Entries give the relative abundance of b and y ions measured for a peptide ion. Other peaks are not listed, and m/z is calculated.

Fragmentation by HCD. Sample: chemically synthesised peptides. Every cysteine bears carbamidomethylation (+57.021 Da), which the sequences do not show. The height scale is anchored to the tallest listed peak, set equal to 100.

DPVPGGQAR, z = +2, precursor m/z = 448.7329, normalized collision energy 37
(175.119, 17) y1
(213.087, 30) b2
(293.159, 10) y6^2
(312.155, 9) b3
(488.258, 13) y5
(585.310, 100) y6

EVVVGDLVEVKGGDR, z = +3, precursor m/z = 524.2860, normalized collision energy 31
(175.119, 8) y1
(229.118, 24) b2
(266.646, 1) y5^2
(290.146, 1) y2
(316.180, 1) y6^2
(328.187, 8) b3
(347.167, 1) y3
(380.701, 3) y7^2
(404.189, 15) y4
(427.255, 1) b4
(430.235, 8) y8^2
(484.277, 4) b5
(486.777, 15) y9^2
(532.284, 13) y5
(544.291, 10) y10^2
(572.801, 100) y11^2
(584.335, 1) b11^2
(622.336, 55) y12^2
(631.352, 11) y6
(671.870, 26) y13^2
(712.388, 1) b7
(721.404, 1) y14^2
(760.395, 19) y7
(811.456, 1) b8
(859.463, 8) y8
(972.547, 2) y9
(1087.574, 1) y10
(1144.596, 4) y11
(1243.664, 1) y12

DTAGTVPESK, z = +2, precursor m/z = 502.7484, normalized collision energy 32
(147.113, 5) y1
(217.082, 24) b2
(234.145, 21) y2
(288.119, 2) b3
(345.140, 3) b4
(363.187, 2) y3
(446.188, 2) b5
(460.240, 100) y4
(545.257, 1) b6
(559.309, 14) y5
(660.356, 9) y6
(717.378, 45) y7
(788.415, 37) y8

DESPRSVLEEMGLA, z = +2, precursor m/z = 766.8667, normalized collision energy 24
(203.139, 16) y2
(245.077, 6) b2
(260.160, 11) y3
(332.109, 4) b3
(391.201, 6) y4
(507.249, 3) b9^2
(520.244, 3) y5
(571.770, 18) b10^2
(601.316, 7) y11^2
(637.290, 14) b11^2
(649.286, 3) y6
(665.801, 100) b12^2
(722.343, 49) b13^2
(771.363, 6) b7
(884.447, 9) b8
(1013.490, 13) b9
(1142.532, 17) b10
(1201.625, 4) y11
(1273.573, 11) b11
(1330.594, 34) b12

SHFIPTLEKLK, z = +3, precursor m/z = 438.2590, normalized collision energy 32
(147.113, 10) y1
(194.650, 1) y3^2
(225.098, 54) b2
(243.129, 3) b4^2
(259.171, 1) y4^2
(260.197, 17) y2
(291.655, 2) b5^2
(315.713, 4) y5^2
(342.179, 1) b6^2
(372.167, 100) b3
(388.292, 15) y3
(414.763, 12) y7^2
(471.305, 1) y8^2
(485.251, 73) b4
(517.334, 34) y4
(582.303, 2) b5
(583.832, 1) b10^2
(630.419, 29) y5
(683.351, 5) b6
(731.466, 16) y6
(796.435, 1) b7
(828.519, 11) y7
(925.478, 1) b8